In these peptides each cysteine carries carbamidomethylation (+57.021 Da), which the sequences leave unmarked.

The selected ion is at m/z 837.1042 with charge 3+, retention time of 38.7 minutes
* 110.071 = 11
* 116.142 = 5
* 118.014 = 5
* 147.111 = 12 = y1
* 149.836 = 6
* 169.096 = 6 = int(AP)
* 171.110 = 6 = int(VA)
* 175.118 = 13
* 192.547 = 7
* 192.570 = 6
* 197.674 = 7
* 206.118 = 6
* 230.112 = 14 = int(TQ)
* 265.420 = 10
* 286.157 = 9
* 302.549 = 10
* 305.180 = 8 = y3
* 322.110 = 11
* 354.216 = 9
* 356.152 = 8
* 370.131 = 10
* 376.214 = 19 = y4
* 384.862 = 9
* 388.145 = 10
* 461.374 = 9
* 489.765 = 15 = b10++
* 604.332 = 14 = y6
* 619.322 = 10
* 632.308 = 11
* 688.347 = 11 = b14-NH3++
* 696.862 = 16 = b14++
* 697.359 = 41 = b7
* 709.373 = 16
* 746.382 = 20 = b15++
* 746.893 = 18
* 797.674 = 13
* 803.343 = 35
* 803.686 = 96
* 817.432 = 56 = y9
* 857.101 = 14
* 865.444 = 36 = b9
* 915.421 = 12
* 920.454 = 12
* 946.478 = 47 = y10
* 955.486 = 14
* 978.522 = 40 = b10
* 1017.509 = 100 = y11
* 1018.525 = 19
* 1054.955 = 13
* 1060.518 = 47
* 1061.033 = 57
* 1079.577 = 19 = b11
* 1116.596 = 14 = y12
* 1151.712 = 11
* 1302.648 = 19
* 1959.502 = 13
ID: SPRPTSAPAITQGQVAEGGVLDASAK via the M+1 peak
Confidence: fairly confident, 90%
Runners-up: none in contention
PTMs: none; Formula: C106H178N32O38; Theoretical neutral mass: 2507.2980 Da; Protein: Protein 4.1 (EPB41, P11171); Location: 555-580; Species: Homo sapiens; Stretches of unproven order: S1-A7, P8-A9, Q12-Q14, G18-V20, L21-D22, S24-A25

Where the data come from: Taxonomy: Homo sapiens. Digestion: trypsin. MS2 fragmentation method: HCD.